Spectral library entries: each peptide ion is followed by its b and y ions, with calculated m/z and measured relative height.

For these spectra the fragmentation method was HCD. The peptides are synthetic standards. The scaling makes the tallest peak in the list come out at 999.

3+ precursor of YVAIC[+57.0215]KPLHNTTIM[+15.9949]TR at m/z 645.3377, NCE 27
	175.119; 6 <y1>
	263.139; 321 <b2>
	276.167; 5 <y2>
	334.176; 185 <b3>
	423.202; 7 <y3>
	426.716; 3 <y7(2+)>
	447.260; 23 <b4>
	495.245; 37 <y8(2+)>
	536.286; 14 <y4>
	541.794; 22 <b9(2+)>
	598.816; 23 <b10(2+)>
	600.314; 82 <y10(2+)>
	607.291; 6 <b5>
	637.334; 35 <y5>
	649.340; 11 <b11(2+)>
	664.361; 79 <y11(2+)>
	699.864; 6 <b12(2+)>
	738.381; 51 <y6>
	744.377; 347 <y12(2+)>
	800.919; 222 <y13(2+)>
	829.923; 4 <b14(2+)>
	836.437; 999 <y14(2+)>
	852.424; 85 <y7>
	885.971; 51 <y15(2+)>
	945.523; 9 <b8>
	989.483; 15 <y8>
	1082.582; 3 <b9>
	1102.567; 6 <y9>
	1199.620; 64 <y10>
	1327.715; 3 <y11>

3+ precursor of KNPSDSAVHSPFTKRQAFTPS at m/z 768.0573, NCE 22
	203.103; 280 <y2>
	243.145; 136 <b2>
	304.150; 43 <y3>
	468.730; 33 <b9(2+)>
	512.246; 121 <b10(2+)>
	542.257; 53 <b5>
	634.307; 37 <b12(2+)>
	640.343; 79 <y11(2+)>
	683.859; 58 <y12(2+)>
	752.389; 56 <y13(2+)>
	880.958; 83 <y16(2+)>
	1000.011; 110 <b18(2+)>
	1030.513; 999 <y19(2+)>
	1050.535; 260 <b19(2+)>
	1087.535; 316 <y20(2+)>
	1279.679; 59 <y11>

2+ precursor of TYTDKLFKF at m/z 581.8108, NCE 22
	166.086; 142 <y1>
	265.118; 602 <b2>
	294.181; 201 <y2>
	366.166; 71 <b3>
	441.250; 108 <y3>
	449.755; 221 <y7(2+)>
	481.193; 68 <b4>
	499.271; 401 <b8(2+)>
	531.287; 166 <y8(2+)>
	554.334; 63 <y4>
	609.288; 43 <b5>
	682.429; 125 <y5>
	722.372; 116 <b6>
	797.456; 140 <y6>
	869.440; 343 <b7>
	898.503; 999 <y7>
	997.535; 93 <b8>
	1061.567; 26 <y8>

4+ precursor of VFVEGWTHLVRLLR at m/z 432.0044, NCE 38
	159.090; 450 <W immonium>
	175.119; 698 <y1>
	247.144; 300 <b2>
	288.203; 49 <y2>
	302.871; 88 <y7(3+)>
	328.732; 55 <y5(2+)>
	385.274; 131 <y6(2+)>
	401.287; 122 <y3>
	453.803; 381 <y7(2+)>
	504.327; 579 <y8(2+)>
	597.367; 144 <y9(2+)>
	625.878; 815 <y10(2+)>
	690.399; 999 <y11(2+)>
	739.933; 120 <y12(2+)>
	769.541; 71 <y6>

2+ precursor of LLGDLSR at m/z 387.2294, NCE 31
	175.119; 167 <y1>
	227.175; 89 <b2>
	262.151; 37 <y2>
	330.687; 18 <y6(2+)>
	375.235; 385 <y3>
	490.262; 48 <y4>
	547.283; 999 <y5>
	660.367; 371 <y6>

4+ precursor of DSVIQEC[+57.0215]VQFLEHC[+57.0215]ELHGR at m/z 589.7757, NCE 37
	175.119; 429 <y1>
	203.066; 318 <b2>
	232.140; 339 <y2>
	302.135; 320 <b3>
	369.199; 999 <y3>
	415.219; 107 <b4>
	454.711; 565 <y7(2+)>
	482.283; 939 <y4>
	519.233; 187 <y8(2+)>
	575.775; 342 <y9(2+)>
	611.326; 284 <y5>
	649.309; 565 <y10(2+)>
	672.320; 115 <b6>
	713.338; 271 <y11(2+)>
	762.872; 325 <y12(2+)>
	771.357; 710 <y6>
	842.888; 214 <y13(2+)>
	907.409; 139 <y14(2+)>
	908.416; 602 <y7>
	1037.458; 380 <y8>
	1150.542; 266 <y9>
	1297.611; 213 <y10>

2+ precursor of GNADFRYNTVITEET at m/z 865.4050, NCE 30
	120.066; 208 <y1>
	172.072; 95 <b2>
	243.109; 46 <b3>
	249.108; 285 <y2>
	378.151; 116 <y3>
	479.198; 161 <y4>
	520.233; 141 <b9(2+)>
	569.767; 130 <b10(2+)>
	592.282; 113 <y5>
	626.309; 70 <b11(2+)>
	661.305; 157 <b6>
	676.833; 142 <b12(2+)>
	824.369; 62 <b7>
	938.411; 125 <b8>
	1039.459; 333 <b9>
	1138.528; 995 <b10>
	1251.612; 999 <b11>
	1352.659; 190 <b12>
	1481.702; 184 <b13>

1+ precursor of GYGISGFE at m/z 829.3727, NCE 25
	278.114; 366 <b3>
	295.129; 298 <y2>
	391.198; 320 <b4>
	439.182; 992 <y4>
	478.230; 506 <b5>
	535.251; 341 <b6>
	552.266; 250 <y5>
	609.288; 496 <y6>
	682.320; 999 <b7>

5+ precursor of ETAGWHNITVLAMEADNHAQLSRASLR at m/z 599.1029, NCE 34
	175.119; 233 <y1>
	231.098; 78 <b2>
	268.168; 14 <y7(3+)>
	288.203; 18 <y2>
	345.206; 25 <y6(2+)>
	375.235; 13 <y3>
	380.220; 55 <y10(3+)>
	401.748; 40 <y7(2+)>
	418.234; 134 <y11(3+)>
	446.272; 39 <y4>
	456.576; 87 <y12(3+)>
	465.778; 80 <y8(2+)>
	480.255; 305 <y13(3+)>
	501.296; 322 <y9(2+)>
	505.738; 20 <b9(2+)>
	523.269; 401 <y14(3+)>
	555.272; 87 <b10(2+)>
	566.950; 689 <y15(3+)>
	569.826; 274 <y10(2+)>
	590.629; 536 <y16(3+)>
	626.847; 665 <y11(2+)>
	628.323; 229 <y17(3+)>
	661.346; 38 <y18(3+)>
	684.361; 495 <y12(2+)>
	719.879; 984 <y13(2+)>
	784.400; 999 <y14(2+)>
	816.424; 25 <y22(3+)>
	849.921; 531 <y15(2+)>
	885.439; 501 <y16(2+)>
	941.981; 183 <y17(2+)>
	991.515; 29 <y18(2+)>
	1010.469; 39 <b9>
	1109.537; 22 <b10>

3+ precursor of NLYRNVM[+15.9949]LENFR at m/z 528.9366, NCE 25
	175.119; 13 <y1>
	228.134; 113 <b2>
	283.140; 3 <y4(2+)>
	322.187; 11 <y2>
	331.174; 8 <b5(2+)>
	339.682; 13 <y5(2+)>
	380.709; 22 <b6(2+)>
	391.198; 13 <b3>
	413.200; 39 <y6(2+)>
	436.230; 65 <y3>
	454.226; 34 <b7(2+)>
	462.734; 17 <y7(2+)>
	510.768; 3 <b8(2+)>
	519.755; 5 <y8(2+)>
	547.299; 5 <b4>
	565.273; 113 <y4>
	597.806; 98 <y9(2+)>
	661.342; 38 <b5>
	678.357; 169 <y5>
	679.338; 999 <y10(2+)>
	735.880; 72 <y11(2+)>
	760.410; 31 <b6>
	825.392; 50 <y6>
	907.445; 14 <b7>
	924.461; 2 <y7>
	1020.530; 2 <b8>
	1038.504; 1 <y8>

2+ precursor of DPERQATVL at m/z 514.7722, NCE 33
	132.102; 734 <y1>
	213.087; 81 <b2>
	231.170; 530 <y2>
	249.619; 4 <b4(2+)>
	313.648; 143 <b5(2+)>
	332.218; 17 <y3>
	342.130; 37 <b3>
	349.167; 365 <b6(2+)>
	399.691; 730 <b7(2+)>
	449.225; 129 <b8(2+)>
	457.259; 66 <y8(2+)>
	498.231; 109 <b4>
	626.289; 125 <b5>
	687.415; 66 <y6>
	697.326; 384 <b6>
	798.374; 999 <b7>
	816.457; 62 <y7>
	897.442; 400 <b8>

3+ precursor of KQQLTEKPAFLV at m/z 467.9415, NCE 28
	118.086; 801 <y1>
	231.170; 174 <y2>
	257.161; 56 <b2>
	300.179; 29 <b5(2+)>
	385.219; 120 <b3>
	477.274; 12 <b8(2+)>
	498.303; 296 <b4>
	512.793; 214 <b9(2+)>
	546.329; 25 <y5>
	586.327; 999 <b10(2+)>
	599.351; 117 <b5>
	642.869; 571 <b11(2+)>
	728.394; 265 <b6>
	803.466; 25 <y7>
	856.489; 131 <b7>
	904.514; 12 <y8>

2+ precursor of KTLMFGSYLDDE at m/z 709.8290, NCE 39
	148.060; 999 <y1>
	230.150; 97 <b2>
	263.087; 739 <y2>
	343.234; 85 <b3>
	378.114; 86 <y3>
	383.202; 8 <b7(2+)>
	474.274; 142 <b4>
	491.198; 28 <y4>
	521.276; 7 <b9(2+)>
	621.343; 84 <b5>
	654.262; 8 <y5>
	678.364; 51 <b6>
	765.396; 134 <b7>
	928.460; 136 <b8>
	1041.544; 20 <b9>
	1156.571; 18 <b10>
	1271.598; 6 <b11>